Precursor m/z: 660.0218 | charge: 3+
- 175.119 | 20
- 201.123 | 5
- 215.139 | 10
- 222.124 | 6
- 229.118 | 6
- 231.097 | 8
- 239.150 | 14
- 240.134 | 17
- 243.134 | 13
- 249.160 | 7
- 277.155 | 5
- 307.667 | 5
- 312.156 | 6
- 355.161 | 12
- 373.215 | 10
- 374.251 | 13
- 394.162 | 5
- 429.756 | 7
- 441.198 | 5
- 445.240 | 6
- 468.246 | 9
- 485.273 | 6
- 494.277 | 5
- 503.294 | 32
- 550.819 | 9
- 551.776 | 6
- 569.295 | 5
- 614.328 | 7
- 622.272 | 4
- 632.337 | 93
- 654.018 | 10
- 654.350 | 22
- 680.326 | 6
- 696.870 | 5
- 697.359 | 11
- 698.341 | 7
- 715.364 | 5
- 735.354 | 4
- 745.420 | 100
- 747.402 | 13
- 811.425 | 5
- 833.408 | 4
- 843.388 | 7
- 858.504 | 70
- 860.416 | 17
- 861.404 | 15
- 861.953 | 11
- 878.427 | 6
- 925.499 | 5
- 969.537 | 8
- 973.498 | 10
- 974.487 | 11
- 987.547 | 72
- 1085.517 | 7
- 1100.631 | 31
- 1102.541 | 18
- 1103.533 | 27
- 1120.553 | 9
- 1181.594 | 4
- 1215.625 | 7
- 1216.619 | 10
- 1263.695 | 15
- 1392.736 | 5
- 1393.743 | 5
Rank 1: QKDLTEYLELLEEAKR
Chance of being right: 99%
Modified residues: none
Formula: C87H144N22O30
Intensity explained: 91%
From protein: Threonine--tRNA ligase (thrS, A5FP01)
Protein's organism: Flavobacterium johnsoniae
Peak identities: y1 = 175.119, int(DL-CO) = 201.123, int(LT) = 215.139, int(DL) = 229.118, int(TE) = 231.097, b2-H2O = 239.150, b2-NH3 = 240.134, int(LE) = 243.134, int(YL-CO) = 249.160, int(YL) = 277.155, y5-H2O++ = 307.667, b3-NH3 = 355.161, y6++ = 373.215, y3 = 374.251, int(TEY) = 394.162, y7++ = 429.756, b4-NH3 = 468.246, b4 = 485.273, y8++ = 494.277, y4 = 503.294, y9++ = 550.819, b9-H2O++ = 551.776, b5-NH3 = 569.295, y5-H2O = 614.328, y5 = 632.337, prec-H2O+++ = 654.018, prec-NH3+++ = 654.350, y11++ = 696.870, b6-NH3 = 698.341, b6 = 715.364, y6 = 745.420, y12++ = 747.402, y7 = 858.504, b7-H2O = 860.416, b7-NH3 = 861.404, b7 = 878.427, y15++ = 925.499, y8-H2O = 969.537, b8-H2O = 973.498, b8-NH3 = 974.487, y8 = 987.547, y9 = 1100.631, b9-H2O = 1102.541, b9-NH3 = 1103.533, b9 = 1120.553, b10-H2O = 1215.625, b10-NH3 = 1216.619, y10 = 1263.695, y11 = 1392.736, y11 isotope = 1393.743

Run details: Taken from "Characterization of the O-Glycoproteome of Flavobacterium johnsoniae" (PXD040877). The biological material was derived from Flavobacterium johnsoniae UW101. The sample: strain: UW101; extract: SDS-PAGE gel bands, trypsin digest. The peptides result from digestion with trypsin. Mass spectrometer: Orbitrap Fusion Lumos.